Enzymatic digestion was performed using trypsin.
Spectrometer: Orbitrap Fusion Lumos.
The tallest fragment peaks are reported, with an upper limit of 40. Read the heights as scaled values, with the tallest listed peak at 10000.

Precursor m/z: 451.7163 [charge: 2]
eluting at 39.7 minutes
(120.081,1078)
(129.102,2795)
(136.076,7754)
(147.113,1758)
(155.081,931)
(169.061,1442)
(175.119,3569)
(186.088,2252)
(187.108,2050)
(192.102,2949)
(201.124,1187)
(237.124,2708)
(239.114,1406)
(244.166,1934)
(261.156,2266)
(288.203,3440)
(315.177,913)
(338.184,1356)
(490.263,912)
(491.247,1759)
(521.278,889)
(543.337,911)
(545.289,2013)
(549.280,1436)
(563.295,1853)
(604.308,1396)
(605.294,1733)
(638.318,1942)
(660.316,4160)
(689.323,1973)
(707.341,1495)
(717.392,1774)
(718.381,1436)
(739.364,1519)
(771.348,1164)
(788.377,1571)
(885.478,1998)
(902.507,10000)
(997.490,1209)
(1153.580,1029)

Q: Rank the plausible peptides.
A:
1. YTFTENK (high, 99%)

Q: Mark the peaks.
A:
120.081 F immonium
129.102 y1-H2O+
136.076 Y immonium
147.113 y1+
237.124 a2+
261.156 y2+
491.247 y4+
638.318 y5+
739.364 y6+

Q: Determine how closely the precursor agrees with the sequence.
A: Theoretical m/z = 451.7164, thus error = -0.1 ppm.